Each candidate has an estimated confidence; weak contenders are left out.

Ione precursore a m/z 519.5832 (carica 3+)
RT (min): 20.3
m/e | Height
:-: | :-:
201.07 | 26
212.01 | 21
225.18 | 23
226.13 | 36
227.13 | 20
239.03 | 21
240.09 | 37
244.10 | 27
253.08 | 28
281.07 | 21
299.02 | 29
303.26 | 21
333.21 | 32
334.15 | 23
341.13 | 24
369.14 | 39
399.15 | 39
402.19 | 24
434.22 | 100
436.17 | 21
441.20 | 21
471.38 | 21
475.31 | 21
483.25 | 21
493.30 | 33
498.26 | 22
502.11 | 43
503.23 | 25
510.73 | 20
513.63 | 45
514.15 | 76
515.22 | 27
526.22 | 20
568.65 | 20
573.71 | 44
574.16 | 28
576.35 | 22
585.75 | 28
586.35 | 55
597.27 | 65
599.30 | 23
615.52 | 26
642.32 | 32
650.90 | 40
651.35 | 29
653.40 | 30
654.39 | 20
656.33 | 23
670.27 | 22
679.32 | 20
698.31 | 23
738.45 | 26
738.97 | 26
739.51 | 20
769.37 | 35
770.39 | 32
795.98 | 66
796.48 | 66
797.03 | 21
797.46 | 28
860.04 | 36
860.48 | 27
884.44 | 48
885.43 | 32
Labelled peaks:
* 333.21 = y3
* 434.22 = y4
* 597.27 = y5
* 698.31 = y6
* 769.37 = y7
* 884.44 = y8
* 585.75 = y11++
* 679.32 = y12++
* 201.07 = b2
* 369.14 = b3-H2O
* 656.33 = b12++ or b6-NH3
* 513.63 = prec-H2O+++
* 885.43 = y8 13C
Peptide call: EAWASKDATYTSAR (near certain, 99%)
Modified residues: none | Calculated mass: 1555.7267 Da | Bond coverage: 8 of 13 | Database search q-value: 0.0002 | Taxon: Homo sapiens | Order not shown by the fragments: E1-A2, A4-K6, S12-R14

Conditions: Source species: Homo sapiens. Sample conditions: strain: HEK293A; material: cells; genotype: co-transfected NTD-RRP1B and CTD-PP1g split TurboID; treatment: biotin labeling; time: 4 h biotin labeling; extract: streptavidin affinity purification, on-bead digestion. Proteins were proteolysed with trypsin. Spectra were acquired by HCD fragmentation; the instrument was LTQ Orbitrap. Fragment m/z values are accurate only to about 0.5.